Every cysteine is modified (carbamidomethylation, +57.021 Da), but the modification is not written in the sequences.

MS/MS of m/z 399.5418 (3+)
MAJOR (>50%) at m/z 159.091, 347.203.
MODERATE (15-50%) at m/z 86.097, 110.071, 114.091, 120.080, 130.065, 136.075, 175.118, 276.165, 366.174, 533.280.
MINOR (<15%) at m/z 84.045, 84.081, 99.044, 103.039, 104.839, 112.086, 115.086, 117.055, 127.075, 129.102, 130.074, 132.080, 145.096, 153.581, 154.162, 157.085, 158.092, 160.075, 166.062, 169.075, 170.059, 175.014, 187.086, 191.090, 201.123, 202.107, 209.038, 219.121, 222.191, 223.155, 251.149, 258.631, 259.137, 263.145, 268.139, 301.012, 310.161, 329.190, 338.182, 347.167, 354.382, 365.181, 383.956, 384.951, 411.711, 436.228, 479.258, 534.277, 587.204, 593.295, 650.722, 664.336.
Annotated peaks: [(175.118, "y1"), (276.165, "y2"), (347.203, "y3"), (533.280, "y4"), (366.174, "b3"), (479.258, "b4"), (593.295, "b5"), (664.336, "b6"), (158.092, "y1-NH3"), (259.137, "y2-NH3"), (130.074, "y2-NH3²⁺"), (329.190, "y3-H2O"), (258.631, "y4-NH3²⁺"), (201.123, "a2"), (338.182, "a3"), (223.155, "internal LH-CO"), (251.149, "internal LH"), (436.228, "internal HINA"), (86.097, "immonium L/I"), (110.071, "immonium H"), (112.086, "immonium R-NH3"), (159.091, "immonium W")]
Peptide candidates:
#1 N[Deamidated]LHINAWATR - 98%
PTMs: deamidation on N1
Monoisotopic mass: 1195.6098 Da
Matched intensity: 58%
Bonds covered: 7 of 9
Source protein: Alginate export domain-containing protein (NITMOv2_4425, A0A0K2GIM6)
Protein's organism: Nitrospira moscoviensis
Observed mass: 1195.604 Da
Stretches of unproven order: N1-H3

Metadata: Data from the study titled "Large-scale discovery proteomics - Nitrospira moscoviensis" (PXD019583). Origin (species): Nitrospira moscoviensis. Recorded for this sample: run type: fraction series; strain: M-1; genome: NZ_CP011801.1; material: cells; medium: NOB mineral salts medium with nitrite; setting: membrane bioreactor, steady state; extract: soluble protein fraction, high pH reversed-phase fractionated; fraction: high pH fraction 5. Cleaved with trypsin. The instrument used was Q Exactive.